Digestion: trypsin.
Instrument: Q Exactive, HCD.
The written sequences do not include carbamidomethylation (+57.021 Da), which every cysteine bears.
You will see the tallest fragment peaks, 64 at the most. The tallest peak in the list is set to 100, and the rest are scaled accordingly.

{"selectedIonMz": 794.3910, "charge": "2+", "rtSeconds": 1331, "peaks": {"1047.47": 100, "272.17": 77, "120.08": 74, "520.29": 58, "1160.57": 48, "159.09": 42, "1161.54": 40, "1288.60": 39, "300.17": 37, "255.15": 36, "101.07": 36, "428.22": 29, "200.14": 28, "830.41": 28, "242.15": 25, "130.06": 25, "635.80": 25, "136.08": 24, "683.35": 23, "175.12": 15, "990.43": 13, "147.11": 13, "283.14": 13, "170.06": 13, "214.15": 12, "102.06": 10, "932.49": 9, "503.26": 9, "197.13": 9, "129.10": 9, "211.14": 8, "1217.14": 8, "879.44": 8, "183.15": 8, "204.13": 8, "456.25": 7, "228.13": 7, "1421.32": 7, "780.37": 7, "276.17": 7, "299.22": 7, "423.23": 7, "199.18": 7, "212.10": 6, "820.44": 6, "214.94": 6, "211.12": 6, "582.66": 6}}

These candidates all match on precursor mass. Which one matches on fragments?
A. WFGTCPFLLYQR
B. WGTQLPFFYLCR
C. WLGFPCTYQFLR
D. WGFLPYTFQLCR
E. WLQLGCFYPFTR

Option E, WLQLGCFYPFTR.

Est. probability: 0.99
Fragment assignments:
101.07: immonium Q
120.08: immonium F
136.08: immonium Y
159.09: immonium W
175.12: y1
214.15: internal LQ-28
242.15: internal LQ
272.17: a2
276.17: y2
300.17: b2
423.23: y3
428.22: b3
503.26: y4-17
520.29: y4
635.80: y10-18^2
683.35: y5
830.41: y6
990.43: y7
1047.47: y8
1160.57: y9
1288.60: y10